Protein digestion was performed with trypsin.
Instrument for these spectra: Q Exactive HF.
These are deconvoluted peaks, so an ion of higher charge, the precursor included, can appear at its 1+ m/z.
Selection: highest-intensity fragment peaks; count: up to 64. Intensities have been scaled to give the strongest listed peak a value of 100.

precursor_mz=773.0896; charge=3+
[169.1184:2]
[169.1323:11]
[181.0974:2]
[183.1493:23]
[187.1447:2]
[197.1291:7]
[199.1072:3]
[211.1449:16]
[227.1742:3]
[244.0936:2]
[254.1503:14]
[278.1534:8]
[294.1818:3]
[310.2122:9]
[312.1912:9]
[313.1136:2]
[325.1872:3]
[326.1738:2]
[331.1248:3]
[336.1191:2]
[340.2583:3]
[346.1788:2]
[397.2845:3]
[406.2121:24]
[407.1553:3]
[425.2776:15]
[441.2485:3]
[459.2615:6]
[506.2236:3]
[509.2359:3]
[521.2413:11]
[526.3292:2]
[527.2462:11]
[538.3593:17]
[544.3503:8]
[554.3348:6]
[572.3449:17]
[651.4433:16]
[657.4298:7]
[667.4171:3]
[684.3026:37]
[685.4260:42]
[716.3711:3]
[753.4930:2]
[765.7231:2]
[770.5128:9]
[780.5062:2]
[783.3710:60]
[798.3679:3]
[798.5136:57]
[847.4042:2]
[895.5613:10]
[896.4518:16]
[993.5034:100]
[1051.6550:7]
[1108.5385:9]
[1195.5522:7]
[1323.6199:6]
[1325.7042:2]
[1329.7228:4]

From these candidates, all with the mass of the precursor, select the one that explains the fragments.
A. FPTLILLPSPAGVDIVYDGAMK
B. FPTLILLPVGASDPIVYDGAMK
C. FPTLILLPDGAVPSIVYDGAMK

Answer: B
A count of matched b and y ions gives 12 for A, 17 for B and 12 for C.

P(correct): 99%
Fragment ions: 993.5034 = y9; 783.3710 = y7; 798.5136 = b7; 685.4260 = b6; 684.3026 = y6; 406.2121 = y4; 183.1493 = internal LP-CO; 538.3593 = internal PTLIL; 572.3449 = b5; 896.4518 = y8; 651.4433 = internal PTLILL; 211.1449 = internal LP; 425.2776 = internal PTLI; 254.1503 = internal PVG; 527.2462 = internal PVGASD; 169.1323 = internal PV-CO; 521.2413 = y5; 895.5613 = b8; 770.5128 = a7; 310.2122 = internal LPV; 312.1912 = internal PTL; 1108.5385 = y10; 278.1534 = y2; 544.3503 = a5; 1195.5522 = y11; 657.4298 = a6; 197.1291 = internal PV; 1051.6550 = b10; 459.2615 = b4; 1323.6199 = y13; 554.3348 = b5-H2O; 294.1818 = internal PTL-H2O; 199.1072 = internal PT; 227.1742 = internal LI; 407.1553 = internal YDGA; 331.1248 = internal GASD; 340.2583 = internal LIL; 667.4171 = b6-H2O; 441.2485 = b4-H2O; 325.1872 = internal PVGA; 326.1738 = internal DPI; 780.5062 = b7-H2O; 336.1191 = internal YDG; 346.1788 = b3; 244.0936 = internal DGA; 181.0974 = internal PT-H2O